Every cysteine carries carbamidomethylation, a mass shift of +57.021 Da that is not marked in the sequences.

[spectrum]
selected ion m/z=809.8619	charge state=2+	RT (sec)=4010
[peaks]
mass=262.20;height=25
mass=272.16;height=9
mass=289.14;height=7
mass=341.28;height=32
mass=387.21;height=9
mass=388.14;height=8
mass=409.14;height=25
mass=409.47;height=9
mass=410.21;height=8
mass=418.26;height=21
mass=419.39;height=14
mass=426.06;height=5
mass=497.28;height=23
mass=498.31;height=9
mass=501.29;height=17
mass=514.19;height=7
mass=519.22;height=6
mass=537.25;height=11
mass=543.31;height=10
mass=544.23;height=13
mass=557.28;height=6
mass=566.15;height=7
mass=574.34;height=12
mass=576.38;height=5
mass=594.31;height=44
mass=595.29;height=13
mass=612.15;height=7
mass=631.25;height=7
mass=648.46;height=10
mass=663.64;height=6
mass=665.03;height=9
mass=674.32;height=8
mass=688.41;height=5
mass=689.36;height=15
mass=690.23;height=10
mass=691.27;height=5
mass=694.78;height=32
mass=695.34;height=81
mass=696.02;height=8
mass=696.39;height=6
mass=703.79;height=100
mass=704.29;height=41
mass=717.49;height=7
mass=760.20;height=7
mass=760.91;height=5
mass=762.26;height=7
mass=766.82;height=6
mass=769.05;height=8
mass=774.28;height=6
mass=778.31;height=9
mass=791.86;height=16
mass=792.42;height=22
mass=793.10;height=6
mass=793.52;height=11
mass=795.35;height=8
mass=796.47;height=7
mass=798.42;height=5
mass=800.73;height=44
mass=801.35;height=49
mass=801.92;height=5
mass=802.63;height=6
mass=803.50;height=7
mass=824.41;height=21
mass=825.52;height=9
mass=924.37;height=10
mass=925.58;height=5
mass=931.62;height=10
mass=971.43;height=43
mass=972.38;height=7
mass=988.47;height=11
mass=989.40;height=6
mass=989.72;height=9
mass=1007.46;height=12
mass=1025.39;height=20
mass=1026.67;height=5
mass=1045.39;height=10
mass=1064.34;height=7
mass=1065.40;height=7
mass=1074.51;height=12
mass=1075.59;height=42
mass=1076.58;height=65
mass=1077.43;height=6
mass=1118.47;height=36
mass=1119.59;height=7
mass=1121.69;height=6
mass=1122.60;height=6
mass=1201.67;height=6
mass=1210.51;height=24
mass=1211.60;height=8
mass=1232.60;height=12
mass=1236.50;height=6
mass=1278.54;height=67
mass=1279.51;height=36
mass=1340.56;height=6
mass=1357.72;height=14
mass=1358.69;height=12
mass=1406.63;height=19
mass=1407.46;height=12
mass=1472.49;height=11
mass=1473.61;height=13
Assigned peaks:
m/z 262.20: y2
m/z 341.28: b3
m/z 409.14: y3
m/z 501.29: b4
m/z 519.22: y4-H2O
m/z 537.25: y4
m/z 576.38: y5-H2O
m/z 594.31: y5
m/z 595.29: y5 isotope
m/z 648.46: b5
m/z 695.34: y6
m/z 703.79: y11 2+
m/z 778.31: b6-NH3
m/z 795.35: b6
m/z 801.35: precursor-H2O 2+
m/z 824.41: y7
m/z 825.52: y7 isotope
m/z 924.37: b7
m/z 971.43: y8
m/z 972.38: y8 isotope
m/z 1007.46: b8-H2O
m/z 1025.39: b8
m/z 1118.47: y9
m/z 1119.59: y9 isotope
m/z 1210.51: b10
m/z 1211.60: b10 isotope
m/z 1278.54: y10
m/z 1279.51: y10 isotope
m/z 1340.56: b11-NH3
m/z 1357.72: b11
m/z 1358.69: b11 isotope
m/z 1406.63: y11
m/z 1407.46: y11 isotope
m/z 1472.49: b12
Candidates:
1. VIQCFM(+15.99)ETGQFDK (confidence 99%)
PTMs: oxidation on M6
Calculated monoisotopic mass: 1617.7167 Da
Error: -4.6 ppm
Explained intensity: 52%
Cleavages seen: 11 of 12
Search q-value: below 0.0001
Observed mass: 1617.709 Da

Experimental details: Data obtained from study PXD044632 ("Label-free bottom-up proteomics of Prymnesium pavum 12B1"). The sample analysed here came from Prymnesium parvum. Sample details: strain: 12B1; material: lyophilized cell pellet; extract: tryptic peptides (urea/SDS lysate). Protease: trypsin. Spectra were recorded on Orbitrap Fusion using CID fragmentation. Fragment tolerance: 0.5 m/z.